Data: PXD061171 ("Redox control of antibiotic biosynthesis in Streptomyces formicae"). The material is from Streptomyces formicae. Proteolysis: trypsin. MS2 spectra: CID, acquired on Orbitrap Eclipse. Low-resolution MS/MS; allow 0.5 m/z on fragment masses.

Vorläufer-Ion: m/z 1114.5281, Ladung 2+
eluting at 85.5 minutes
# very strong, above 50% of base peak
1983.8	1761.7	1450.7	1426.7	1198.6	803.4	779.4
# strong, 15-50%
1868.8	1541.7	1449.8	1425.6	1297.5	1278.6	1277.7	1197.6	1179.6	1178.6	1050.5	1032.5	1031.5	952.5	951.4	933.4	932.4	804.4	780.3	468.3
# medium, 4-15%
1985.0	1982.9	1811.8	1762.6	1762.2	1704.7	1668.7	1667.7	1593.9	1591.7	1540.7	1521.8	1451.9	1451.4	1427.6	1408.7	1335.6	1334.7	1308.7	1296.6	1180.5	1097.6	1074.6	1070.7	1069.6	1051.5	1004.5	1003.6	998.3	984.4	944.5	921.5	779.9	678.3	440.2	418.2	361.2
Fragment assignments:
y7 779.4
b4 803.4
b10 1449.8
b6 1031.5
y13 1425.6
y9 951.4
b4 isotope 804.4
b8 1277.7
b5 932.4
y11 1197.6
b5 isotope 933.4
b7 1178.6
y10 1050.5
b1 468.3
y14 1540.7
y10 isotope 1051.5
b9 1334.7
b12 isotope 1668.7
y13-NH3 1408.7
y12 1296.6
a1 440.2
b15 1982.9
b12 1667.7
a6 1003.6
y3 361.2
b9 isotope 1335.6
Leading candidate: [TMTpro]-YGYDEVFVGDAFAEDAR
Estimated confidence: 0.99
Other candidates: nothing close
Chemical formula: C95[13C]7H143N21[15N]2O33; Backbone bonds with an ion: 12 of 16; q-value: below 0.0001; Protein: Quinone oxidoreductase (KY5_4594c, A0A291QDC8); Species: Streptomyces formicae